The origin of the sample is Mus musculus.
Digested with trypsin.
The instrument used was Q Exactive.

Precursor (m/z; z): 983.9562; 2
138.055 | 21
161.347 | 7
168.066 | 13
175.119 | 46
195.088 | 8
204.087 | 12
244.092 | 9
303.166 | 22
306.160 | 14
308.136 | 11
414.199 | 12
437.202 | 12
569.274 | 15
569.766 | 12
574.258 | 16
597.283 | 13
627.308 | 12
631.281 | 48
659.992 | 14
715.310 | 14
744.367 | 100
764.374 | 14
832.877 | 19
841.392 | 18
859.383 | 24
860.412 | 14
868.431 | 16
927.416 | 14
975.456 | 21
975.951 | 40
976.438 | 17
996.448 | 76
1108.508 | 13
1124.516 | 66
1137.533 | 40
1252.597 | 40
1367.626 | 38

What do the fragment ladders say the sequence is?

Precursor at m/z 983.9562 and 2+, hence neutral mass 1965.898 Da.

y series (read from the C-terminus; start 19.018, water plus a proton):
y1 175.119: +156.101 = R
y2 306.160: +131.041 = M
y3 437.202: +131.042 = M
y4 574.258: +137.056 = H
y5 631.281: +57.023 = G
y6 744.367: +113.086 = L/I
y7 859.383: +115.016 = D
y8 996.448: +137.065 = H
y9 1124.516: +128.068 = Q
y10 1252.597: +128.081 = K
y11 1367.626: +115.029 = D
Subtract the last y ion from the whole peptide (MH+): 599.28 = an unresolved gap

b series | from N-terminus | start H+ (1.007):
b? 414.199: +413.192 = an unresolved gap
b? 715.310: +301.111 = a gap that could be D + W
b? 1108.508: +393.198 = an unresolved gap

Across the two ladders, b 414.199 to the complement of y 1367.626: 186.09 = W

Together the steps give [gap 413.192]WDKQHDLGHMMR, with each open stretch written as its mass. L = Leu or Ile.

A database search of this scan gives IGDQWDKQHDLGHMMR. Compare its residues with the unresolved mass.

413.192 = IGDQ (calculated 413.191)
Calculated mass 1965.894 Da; observed 1965.898 Da.

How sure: almost certain
Assigned peaks:
m/z 175.12: y1
m/z 195.09: int. GH
m/z 244.09: int. DQ
m/z 306.16: y2
m/z 414.20: b4
m/z 437.20: y3
m/z 574.26: y4
m/z 631.28: y5
m/z 715.31: b6
m/z 744.37: y6
m/z 832.88: y13-NH3(2+)
m/z 841.39: y13(2+)
m/z 859.38: y7
m/z 927.42: y15(2+)
m/z 975.46: p-NH3(2+)
m/z 975.95: p-NH3(2+) 13C
m/z 996.45: y8
m/z 1108.51: b9
m/z 1124.52: y9
m/z 1252.60: y10
m/z 1367.63: y11